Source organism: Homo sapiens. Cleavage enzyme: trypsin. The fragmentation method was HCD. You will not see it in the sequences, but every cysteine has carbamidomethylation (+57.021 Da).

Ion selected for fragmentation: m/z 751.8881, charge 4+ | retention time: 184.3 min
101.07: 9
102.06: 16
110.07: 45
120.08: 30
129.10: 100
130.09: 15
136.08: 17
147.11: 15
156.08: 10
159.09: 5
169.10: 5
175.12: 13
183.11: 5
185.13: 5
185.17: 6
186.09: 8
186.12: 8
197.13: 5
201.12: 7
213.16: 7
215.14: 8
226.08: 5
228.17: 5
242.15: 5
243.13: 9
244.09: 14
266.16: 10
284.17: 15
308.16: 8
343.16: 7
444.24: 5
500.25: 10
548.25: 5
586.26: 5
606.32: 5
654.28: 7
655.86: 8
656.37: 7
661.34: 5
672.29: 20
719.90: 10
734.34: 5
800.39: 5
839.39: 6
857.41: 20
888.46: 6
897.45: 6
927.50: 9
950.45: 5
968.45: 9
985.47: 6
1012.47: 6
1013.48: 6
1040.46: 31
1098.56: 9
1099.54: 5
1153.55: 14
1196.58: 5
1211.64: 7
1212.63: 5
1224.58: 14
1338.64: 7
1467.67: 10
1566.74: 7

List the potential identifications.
{"(pyro)-QTLENERGELANEVKVLLQGKGDSEHK": 0.99}

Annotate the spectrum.
- 101.07: Imm-Q
- 102.06: Imm-E
- 110.07: Imm-H
- 129.10: y1-H2O
- 130.09: y1-NH3
- 147.11: y1
- 185.13: int LA
- 185.17: int VL-CO
- 186.09: int AN
- 186.12: int GK
- 197.13: int TL-H2O
- 213.16: int VL
- 215.14: int TL
- 226.08: int EN-H2O
- 228.17: int VK
- 242.15: int LQ
- 243.13: int LE
- 244.09: int EN
- 266.16: y2-H2O
- 284.17: y2
- 308.16: b3-H2O
- 343.16: int NEV
- 500.25: y4
- 606.32: y11++
- 654.28: y6-H2O
- 655.86: y12++
- 672.29: y6
- 719.90: y13++
- 734.34: b13++
- 800.39: y7
- 857.41: y8
- 897.45: b16++
- 968.45: y9-NH3
- 985.47: y9
- 1012.47: a9
- 1013.48: a9 isotope
- 1040.46: b9
- 1098.56: y10
- 1153.55: b10
- 1211.64: y11
- 1224.58: b11
- 1338.64: b12
- 1467.67: b13
- 1566.74: b14

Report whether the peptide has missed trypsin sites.
The missed-cleavage count is 3, with no cut after R7, K15 and K21.

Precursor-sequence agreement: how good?
Using the theoretical m/z of 751.8888, one obtains an error of -0.9 ppm.

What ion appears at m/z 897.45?
m/z 897.45 = b16++; the first 16 residues (QTLENERGELANEVKV), charge 2+.

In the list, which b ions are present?
b9, b10, b11, b12, b13, b14 and b16.